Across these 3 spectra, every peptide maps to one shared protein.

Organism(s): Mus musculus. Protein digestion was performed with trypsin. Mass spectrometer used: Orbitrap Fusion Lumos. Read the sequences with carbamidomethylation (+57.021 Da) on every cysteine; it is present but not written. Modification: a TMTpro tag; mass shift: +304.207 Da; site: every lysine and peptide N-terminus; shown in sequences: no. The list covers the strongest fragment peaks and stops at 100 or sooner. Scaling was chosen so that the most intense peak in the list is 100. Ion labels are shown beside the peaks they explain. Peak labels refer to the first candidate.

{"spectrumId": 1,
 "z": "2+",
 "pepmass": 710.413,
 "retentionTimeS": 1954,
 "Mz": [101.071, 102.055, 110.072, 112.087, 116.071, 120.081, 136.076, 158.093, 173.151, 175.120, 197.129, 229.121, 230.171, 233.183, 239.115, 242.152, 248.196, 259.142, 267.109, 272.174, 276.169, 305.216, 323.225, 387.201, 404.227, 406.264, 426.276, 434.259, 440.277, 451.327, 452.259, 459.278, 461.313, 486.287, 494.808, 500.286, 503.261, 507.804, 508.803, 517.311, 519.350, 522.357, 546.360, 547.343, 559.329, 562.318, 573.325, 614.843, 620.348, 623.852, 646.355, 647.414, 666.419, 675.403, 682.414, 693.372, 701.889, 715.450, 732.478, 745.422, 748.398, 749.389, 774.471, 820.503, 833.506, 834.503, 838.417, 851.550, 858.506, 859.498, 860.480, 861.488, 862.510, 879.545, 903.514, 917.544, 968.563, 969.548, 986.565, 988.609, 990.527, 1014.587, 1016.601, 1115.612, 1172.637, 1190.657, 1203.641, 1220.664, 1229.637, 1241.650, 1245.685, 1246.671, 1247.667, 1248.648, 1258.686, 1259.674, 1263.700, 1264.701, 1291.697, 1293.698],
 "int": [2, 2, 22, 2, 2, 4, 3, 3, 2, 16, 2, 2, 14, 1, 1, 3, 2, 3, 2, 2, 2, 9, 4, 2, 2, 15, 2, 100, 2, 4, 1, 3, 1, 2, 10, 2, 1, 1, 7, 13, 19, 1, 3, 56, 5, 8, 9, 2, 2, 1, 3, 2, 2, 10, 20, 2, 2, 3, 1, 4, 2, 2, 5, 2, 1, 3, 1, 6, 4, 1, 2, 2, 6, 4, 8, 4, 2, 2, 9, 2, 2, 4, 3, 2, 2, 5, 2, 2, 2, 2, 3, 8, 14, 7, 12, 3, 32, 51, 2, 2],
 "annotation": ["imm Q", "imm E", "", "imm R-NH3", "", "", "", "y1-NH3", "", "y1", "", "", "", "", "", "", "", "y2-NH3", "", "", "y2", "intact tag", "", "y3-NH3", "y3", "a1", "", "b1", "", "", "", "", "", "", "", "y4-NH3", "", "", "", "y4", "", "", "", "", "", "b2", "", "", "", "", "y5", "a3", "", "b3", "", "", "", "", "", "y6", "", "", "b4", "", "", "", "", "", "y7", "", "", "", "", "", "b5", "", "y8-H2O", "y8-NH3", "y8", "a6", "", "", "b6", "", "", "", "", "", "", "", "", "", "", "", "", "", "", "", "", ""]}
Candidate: EQIVELQTR
ID confidence: 99%

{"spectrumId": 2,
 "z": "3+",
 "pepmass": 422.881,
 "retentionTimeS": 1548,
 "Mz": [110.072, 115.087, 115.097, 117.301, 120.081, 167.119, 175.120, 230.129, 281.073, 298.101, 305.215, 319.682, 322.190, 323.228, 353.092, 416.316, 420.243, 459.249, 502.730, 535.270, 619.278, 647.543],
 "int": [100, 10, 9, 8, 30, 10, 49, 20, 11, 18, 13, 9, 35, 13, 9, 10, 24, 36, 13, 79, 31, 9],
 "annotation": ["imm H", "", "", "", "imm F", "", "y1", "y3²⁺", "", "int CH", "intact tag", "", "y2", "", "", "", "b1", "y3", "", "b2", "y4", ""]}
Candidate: DDLCHFR
ID confidence: 99%

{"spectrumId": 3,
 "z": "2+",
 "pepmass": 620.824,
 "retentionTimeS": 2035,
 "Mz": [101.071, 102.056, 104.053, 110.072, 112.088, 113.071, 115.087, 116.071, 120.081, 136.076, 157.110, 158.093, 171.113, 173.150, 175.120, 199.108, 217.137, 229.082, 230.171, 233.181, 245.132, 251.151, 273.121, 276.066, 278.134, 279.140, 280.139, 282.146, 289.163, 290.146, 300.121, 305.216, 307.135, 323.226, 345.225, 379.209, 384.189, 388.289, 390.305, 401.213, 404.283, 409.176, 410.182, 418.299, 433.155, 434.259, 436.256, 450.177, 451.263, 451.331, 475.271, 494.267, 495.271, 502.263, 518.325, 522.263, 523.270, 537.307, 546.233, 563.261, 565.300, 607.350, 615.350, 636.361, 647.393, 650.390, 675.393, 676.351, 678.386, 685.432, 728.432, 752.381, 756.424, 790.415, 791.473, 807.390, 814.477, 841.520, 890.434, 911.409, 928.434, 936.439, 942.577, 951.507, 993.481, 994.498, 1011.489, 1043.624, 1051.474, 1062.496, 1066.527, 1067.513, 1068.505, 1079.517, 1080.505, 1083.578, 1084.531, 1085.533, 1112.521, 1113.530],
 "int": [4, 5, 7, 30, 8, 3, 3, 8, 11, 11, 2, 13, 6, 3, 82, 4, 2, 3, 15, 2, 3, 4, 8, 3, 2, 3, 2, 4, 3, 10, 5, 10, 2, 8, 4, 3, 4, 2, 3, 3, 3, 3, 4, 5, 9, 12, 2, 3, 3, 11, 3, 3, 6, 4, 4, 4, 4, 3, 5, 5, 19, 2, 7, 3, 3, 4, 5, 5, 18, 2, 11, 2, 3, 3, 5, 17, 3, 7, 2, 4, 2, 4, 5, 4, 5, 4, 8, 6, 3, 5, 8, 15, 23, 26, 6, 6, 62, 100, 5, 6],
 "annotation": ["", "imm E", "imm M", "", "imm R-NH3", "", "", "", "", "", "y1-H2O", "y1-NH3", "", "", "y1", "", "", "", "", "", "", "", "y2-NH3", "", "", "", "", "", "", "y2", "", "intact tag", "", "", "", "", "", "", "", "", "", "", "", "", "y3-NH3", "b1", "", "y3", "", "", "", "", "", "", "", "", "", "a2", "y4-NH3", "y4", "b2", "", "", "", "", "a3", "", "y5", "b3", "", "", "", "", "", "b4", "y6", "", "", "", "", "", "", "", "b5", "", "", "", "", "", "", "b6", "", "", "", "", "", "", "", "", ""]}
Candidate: EMILCDR
ID confidence: 99%

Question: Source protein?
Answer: RB1-inducible coiled-coil protein 1 (Rb1cc1, Q9ESK9).